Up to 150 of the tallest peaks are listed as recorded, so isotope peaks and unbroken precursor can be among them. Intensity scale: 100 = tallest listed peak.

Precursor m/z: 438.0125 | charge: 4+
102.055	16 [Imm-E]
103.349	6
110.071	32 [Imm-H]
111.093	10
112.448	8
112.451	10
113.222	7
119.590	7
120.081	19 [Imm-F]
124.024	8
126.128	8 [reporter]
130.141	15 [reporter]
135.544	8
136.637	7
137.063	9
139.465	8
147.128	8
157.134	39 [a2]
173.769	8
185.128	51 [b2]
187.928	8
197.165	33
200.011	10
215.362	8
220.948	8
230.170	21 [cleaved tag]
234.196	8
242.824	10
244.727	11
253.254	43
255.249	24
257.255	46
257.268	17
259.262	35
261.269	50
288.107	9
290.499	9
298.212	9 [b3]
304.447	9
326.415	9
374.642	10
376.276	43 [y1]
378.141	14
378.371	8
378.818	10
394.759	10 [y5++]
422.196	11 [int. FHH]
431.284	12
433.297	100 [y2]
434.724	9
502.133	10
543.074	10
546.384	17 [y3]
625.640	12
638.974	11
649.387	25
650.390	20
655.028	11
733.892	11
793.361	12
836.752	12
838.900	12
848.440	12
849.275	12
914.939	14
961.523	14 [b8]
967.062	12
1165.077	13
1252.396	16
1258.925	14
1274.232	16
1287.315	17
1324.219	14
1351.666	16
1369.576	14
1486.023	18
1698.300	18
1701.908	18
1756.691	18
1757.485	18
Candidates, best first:
1. IALLFHHEELLGK[TMT6plex]	0.99
Modified residues: a TMT 6/10/11-plex tag on K13
Elemental formula: C80[13C]4H134N19[15N]O20
Calculated mass: 1748.0188 Da
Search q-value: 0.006
Residues whose order the peaks leave open: I1-A2, L4-E8, E9-L10

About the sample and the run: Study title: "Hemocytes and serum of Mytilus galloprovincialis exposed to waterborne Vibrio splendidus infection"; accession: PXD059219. Source species: Mytilus galloprovincialis. The sample: run type: fraction series; material: hemocytes; tmt mix: 5 control and 5 Vibrio splendidus infected pools; fraction: high pH fraction 6. enzyme=trypsin. Instrument of acquisition: LTQ Orbitrap Elite.